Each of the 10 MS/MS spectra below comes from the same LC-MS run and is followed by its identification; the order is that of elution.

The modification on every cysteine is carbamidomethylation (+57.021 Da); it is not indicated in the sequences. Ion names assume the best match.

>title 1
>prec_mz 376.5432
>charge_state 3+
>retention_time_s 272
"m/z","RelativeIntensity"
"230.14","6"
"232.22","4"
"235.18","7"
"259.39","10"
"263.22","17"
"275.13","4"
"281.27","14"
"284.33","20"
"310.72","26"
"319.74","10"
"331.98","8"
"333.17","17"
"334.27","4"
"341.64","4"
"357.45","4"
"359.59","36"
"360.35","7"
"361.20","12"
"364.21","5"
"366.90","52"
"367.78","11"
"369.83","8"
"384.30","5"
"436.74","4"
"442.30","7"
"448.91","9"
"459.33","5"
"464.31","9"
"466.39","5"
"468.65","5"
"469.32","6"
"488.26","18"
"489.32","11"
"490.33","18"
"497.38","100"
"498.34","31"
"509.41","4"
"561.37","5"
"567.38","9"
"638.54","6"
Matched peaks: y2+ +GR at 232.22, y3+ +E at 361.20, y4+ +E at 490.33, y5+ +A at 561.37, y5++ at 281.27, y6++ +T at 331.98, y8++ +PI at 436.74, b4+ at 466.39, b5+ +T at 567.38, b5++ at 284.33, b6+ +A at 638.54, b6++ at 319.74, b7++ +E at 384.30, b8++ +E at 448.91, b6-H2O++ at 310.72
Assignment: VRPITAEEGR
Est. probability: 99%
Order not shown by the fragments: V1-R2, P3-I4, G9-R10

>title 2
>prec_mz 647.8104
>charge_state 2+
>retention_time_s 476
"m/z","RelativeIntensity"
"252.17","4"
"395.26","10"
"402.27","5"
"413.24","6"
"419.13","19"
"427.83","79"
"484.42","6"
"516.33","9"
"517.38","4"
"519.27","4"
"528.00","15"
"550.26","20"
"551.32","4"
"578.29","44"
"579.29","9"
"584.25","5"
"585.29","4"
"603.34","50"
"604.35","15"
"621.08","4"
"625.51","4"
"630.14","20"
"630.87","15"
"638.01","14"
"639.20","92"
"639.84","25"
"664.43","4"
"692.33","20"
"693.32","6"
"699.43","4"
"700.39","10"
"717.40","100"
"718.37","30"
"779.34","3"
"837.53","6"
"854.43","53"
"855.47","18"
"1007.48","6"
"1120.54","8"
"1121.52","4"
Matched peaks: y3+ +NIR at 402.27, y4+ +N at 516.33, y5+ +S at 603.34, y6+ +N at 717.40, y7+ +H at 854.43, y7++ at 427.83, y8++ +I at 484.42, y9++ +S at 528.00, b5+ at 578.29, b6+ +N at 692.33, b7+ +S at 779.34, b9+ +NN at 1007.48, b10+ +I at 1120.54, y6-H2O+ at 699.43, y6-NH3+ at 700.39, y7-NH3+ at 837.53, a4+ at 413.24, a5+ at 550.26, a6+ at 664.43, parent-H2O++ at 639.20, y4+ 13C at 517.38, b5+ 13C at 579.29, y5+ 13C at 604.35, b6+ 13C at 693.32, y6+ 13C at 718.37, y7+ 13C at 855.47, b10+ 13C at 1121.52
Assignment: (-17.03)-QESIHNSNNIR
Est. probability: 99%
Order not shown by the fragments: Q1-E2

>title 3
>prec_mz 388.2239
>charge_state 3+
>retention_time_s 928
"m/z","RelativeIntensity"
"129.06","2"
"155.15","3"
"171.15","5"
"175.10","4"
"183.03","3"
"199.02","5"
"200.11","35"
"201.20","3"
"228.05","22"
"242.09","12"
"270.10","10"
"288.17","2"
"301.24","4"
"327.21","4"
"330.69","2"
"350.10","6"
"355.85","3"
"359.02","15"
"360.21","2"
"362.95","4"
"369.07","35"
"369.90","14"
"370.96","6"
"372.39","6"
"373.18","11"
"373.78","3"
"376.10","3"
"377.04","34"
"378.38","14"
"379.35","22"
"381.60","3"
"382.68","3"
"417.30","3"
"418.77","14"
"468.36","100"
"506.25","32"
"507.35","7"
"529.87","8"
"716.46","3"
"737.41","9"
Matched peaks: y7+ at 737.41, y7++ at 369.07, y8++ +V at 418.77, y9++ +V at 468.36, b2+ +NI at 228.05, b3+ +V at 327.21, y1-H2O+ at 129.06, a2+ or y2-H2O+ at 200.11
Assignment: NIVVPDAVHAK
Est. probability: 90%
Order not shown by the fragments: N1-I2, P5-K11

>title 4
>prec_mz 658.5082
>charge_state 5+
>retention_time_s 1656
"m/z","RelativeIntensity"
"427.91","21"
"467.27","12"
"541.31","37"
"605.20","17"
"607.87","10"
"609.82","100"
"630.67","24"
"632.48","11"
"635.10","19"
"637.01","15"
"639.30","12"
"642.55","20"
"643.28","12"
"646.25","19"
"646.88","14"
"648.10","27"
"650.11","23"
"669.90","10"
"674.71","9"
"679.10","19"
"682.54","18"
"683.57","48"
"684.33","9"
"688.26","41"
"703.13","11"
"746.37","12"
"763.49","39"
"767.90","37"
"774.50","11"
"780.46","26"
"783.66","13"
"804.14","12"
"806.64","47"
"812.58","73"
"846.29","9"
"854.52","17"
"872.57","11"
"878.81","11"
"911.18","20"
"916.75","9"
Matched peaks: y13++ at 682.54, y15++ +KD at 804.14, y17++ +VD at 911.18, y23+++ at 812.58, b5+ at 541.31, b8+ +PDT at 854.52, b8++ at 427.91
Assignment: DRGVLPDTPTETADVDKDPTTSDGSVHYDGK
Est. probability: 90%
Order not shown by the fragments: D1-L5, P6-T8, P9-D14, V15-D16, K17-D18, P19-K31

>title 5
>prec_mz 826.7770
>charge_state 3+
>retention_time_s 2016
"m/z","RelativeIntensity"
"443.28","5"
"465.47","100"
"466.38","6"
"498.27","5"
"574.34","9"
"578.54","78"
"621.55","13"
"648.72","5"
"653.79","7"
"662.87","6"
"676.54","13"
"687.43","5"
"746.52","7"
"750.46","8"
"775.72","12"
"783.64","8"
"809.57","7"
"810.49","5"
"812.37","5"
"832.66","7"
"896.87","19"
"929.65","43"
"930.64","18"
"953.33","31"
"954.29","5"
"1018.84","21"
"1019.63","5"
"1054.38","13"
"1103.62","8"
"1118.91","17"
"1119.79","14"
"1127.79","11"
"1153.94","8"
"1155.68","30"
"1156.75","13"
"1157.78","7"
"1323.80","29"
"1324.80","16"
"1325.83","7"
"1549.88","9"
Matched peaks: y5+ at 621.55, y7+ +PN at 832.66, y8+ +P at 929.65, y10+ +PE at 1155.68, y10++ at 578.54, y12++ +PV at 676.54, y16++ at 896.87, y17++ +L at 953.33, y18++ +M at 1018.84, y19++ +A at 1054.38, y20++ +E at 1118.91, b4+ at 443.28, b5+ +M at 574.34, b6+ +L at 687.43, b10+ at 1127.79, b12+ +PV at 1323.80, b8++ or y8++ at 465.47, y14++ or b14++ at 775.72, b14+ or y14+ at 1549.88, y8+ 13C at 930.64, y10+ 13C at 1156.75, b12+ 13C at 1324.80
Assignment: LEEAMLNKPTPVPEPPNPHLVR
Est. probability: 99%
Order not shown by the fragments: L1-E2, N7-T10, P11-V12, P13-E14, P16-N17, P18-R22

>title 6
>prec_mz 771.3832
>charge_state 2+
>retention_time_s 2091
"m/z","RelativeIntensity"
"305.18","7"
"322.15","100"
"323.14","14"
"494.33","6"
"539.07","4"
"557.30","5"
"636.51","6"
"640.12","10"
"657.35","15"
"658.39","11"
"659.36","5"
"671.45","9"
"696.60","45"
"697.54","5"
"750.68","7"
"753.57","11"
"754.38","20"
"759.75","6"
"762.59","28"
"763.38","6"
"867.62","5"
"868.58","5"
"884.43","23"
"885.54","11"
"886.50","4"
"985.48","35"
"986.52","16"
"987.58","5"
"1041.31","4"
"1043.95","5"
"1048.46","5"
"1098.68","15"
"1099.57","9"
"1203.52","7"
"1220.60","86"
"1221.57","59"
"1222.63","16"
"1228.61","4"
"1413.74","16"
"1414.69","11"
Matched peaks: y2+ +FR at 322.15, y4+ +GD at 494.33, y5+ +Y at 657.35, y7+ +LN at 884.43, y8+ +T at 985.48, y9+ +L at 1098.68, y12+ +GEE at 1413.74, b5+ at 557.30, b6+ +T at 658.39, b8+ +LN at 885.54, b9+ +Y at 1048.46, b11+ +GD at 1220.60, y2-NH3+ at 305.18, b8-NH3+ at 868.58, b11-NH3+ at 1203.52, y6-NH3+ or b7-NH3+ at 754.38, parent-H2O++ at 762.59, b6+ 13C at 659.36, b8+ 13C at 886.50, y8+ 13C at 986.52, y9+ 13C at 1099.57, b11+ 13C at 1221.57, y12+ 13C at 1414.69
Assignment: KGEELTLNYGDFR
Est. probability: 99%
Order not shown by the fragments: G2-E4, L7-N8, G10-D11, F12-R13

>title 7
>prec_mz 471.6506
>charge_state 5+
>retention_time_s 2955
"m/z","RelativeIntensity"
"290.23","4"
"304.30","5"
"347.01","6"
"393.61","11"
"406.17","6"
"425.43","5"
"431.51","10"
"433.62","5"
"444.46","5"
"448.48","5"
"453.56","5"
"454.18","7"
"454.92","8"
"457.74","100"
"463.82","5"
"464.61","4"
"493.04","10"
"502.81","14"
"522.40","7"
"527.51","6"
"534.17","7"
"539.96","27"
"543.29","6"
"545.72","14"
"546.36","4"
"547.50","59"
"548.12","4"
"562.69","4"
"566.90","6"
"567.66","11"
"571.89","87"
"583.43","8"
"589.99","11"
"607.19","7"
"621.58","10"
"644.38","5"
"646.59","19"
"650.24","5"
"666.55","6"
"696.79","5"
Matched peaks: y8++ at 493.04, y10++ +GH at 589.99, y10+++ at 393.61, y11++ +I at 646.59, y11+++ at 431.51, y13+++ +TI at 502.81, y14+++ +E at 545.72, y15+++ +L at 583.43, b13+++ at 457.74
Assignment: APTHEALETIIGHLPYHDALR
Est. probability: 90%
Order not shown by the fragments: A1-A6, T9-I10, G12-H13, L14-R21

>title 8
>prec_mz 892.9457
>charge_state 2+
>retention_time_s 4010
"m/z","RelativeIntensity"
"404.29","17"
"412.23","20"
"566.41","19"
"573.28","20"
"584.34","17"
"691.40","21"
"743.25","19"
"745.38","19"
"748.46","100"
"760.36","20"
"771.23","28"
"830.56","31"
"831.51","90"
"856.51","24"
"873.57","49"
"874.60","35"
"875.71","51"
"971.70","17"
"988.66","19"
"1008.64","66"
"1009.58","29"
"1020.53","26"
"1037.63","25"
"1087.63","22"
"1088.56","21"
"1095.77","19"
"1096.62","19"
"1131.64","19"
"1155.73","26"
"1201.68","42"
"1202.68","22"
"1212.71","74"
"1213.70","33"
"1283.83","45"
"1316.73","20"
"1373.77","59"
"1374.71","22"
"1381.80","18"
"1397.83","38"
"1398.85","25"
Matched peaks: y6+ at 691.40, y7+ +G at 748.46, y9+ +LF at 1008.64, y10+ +F at 1155.73, y11+ +G at 1212.71, y12+ +A at 1283.83, y13+ +N at 1397.83, b5+ at 573.28, b9+ at 1037.63, b7-NH3+ at 760.36, b9-NH3+ at 1020.53, y9+ 13C at 1009.58, y11+ 13C at 1213.70, y13+ 13C at 1398.85
Assignment: NCINAGFLFGNLM(+15.99)GLK
Est. probability: 90%
Order not shown by the fragments: N1-I3, L8-F9, N11-K16

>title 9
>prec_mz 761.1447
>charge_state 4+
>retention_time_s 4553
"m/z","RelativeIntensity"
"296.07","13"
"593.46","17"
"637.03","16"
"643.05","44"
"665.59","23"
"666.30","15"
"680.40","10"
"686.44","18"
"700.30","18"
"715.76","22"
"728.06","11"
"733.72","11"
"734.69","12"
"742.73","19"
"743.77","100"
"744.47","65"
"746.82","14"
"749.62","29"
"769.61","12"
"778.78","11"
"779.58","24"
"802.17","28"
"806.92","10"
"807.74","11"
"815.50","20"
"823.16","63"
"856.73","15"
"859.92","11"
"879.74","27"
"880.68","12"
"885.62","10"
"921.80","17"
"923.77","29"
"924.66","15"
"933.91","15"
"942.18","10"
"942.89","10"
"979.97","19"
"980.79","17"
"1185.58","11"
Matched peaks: y14++ at 779.58, y15++ +S at 823.16, y16++ +L at 879.74, y19+++ +LQV at 700.30, b12+ at 1185.58, b13++ +V at 643.05, b16++ +LSA at 778.78, b17++ +G at 806.92, b18++ +V at 856.73, b20++ +GN at 942.18, b16-H2O++ at 769.61, y20+++ or y13++ at 743.77
Assignment: APGNTALTSMLQVLSAGVGNVHYQQTVER
Est. probability: 90%
Order not shown by the fragments: A1-M10, L11-Q12, G19-N20, V21-R29

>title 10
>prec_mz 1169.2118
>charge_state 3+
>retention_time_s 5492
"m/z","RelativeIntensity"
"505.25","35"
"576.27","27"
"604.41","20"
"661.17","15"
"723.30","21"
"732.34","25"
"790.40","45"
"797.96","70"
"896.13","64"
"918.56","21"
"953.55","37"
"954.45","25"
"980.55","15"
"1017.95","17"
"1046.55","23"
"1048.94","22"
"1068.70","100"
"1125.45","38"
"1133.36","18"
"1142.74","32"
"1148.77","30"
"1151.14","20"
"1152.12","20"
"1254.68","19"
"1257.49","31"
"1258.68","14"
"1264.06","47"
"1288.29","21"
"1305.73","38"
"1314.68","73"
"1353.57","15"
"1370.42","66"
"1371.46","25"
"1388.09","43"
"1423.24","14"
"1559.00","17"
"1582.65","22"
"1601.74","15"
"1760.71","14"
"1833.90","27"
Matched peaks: y4+ at 505.25, y6+ +ER at 790.40, y9++ +FVD at 576.27, y13++ at 797.96, y15++ +PV at 896.13, y16++ +D at 953.55, y17++ +E at 1017.95, y18++ +T at 1068.70, y19++ +I at 1125.45, y21++ +NY at 1264.06, y23++ +FT at 1388.09, b6+ at 661.17, b7+ +A at 732.34, b11+ at 1257.49, y21-H2O++ at 1254.68, b12-NH3+ at 1353.57, b14-H2O+ at 1582.65, b25++ or y24++ at 1423.24, b11+ 13C at 1258.68
Assignment: (-17.03)-QGTFDEAFTNYITEDPVTNDIFVDERNPFK
Est. probability: 90%
Order not shown by the fragments: Q1-E6, F8-T9, N10-Y11, P16-V17, T18-I21, F22-D24, E25-R26, N27-K30

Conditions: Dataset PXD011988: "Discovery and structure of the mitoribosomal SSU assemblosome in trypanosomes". Biological source: Trypanosoma brucei brucei TREU927. Sample details: strain: TREU927; material: affinity-purified mitoribosomal small subunit assembly intermediate. Digest: trypsin. Acquired on LTQ Orbitrap Elite. Fragments were measured at unit resolution, so match them within 0.5 m/z.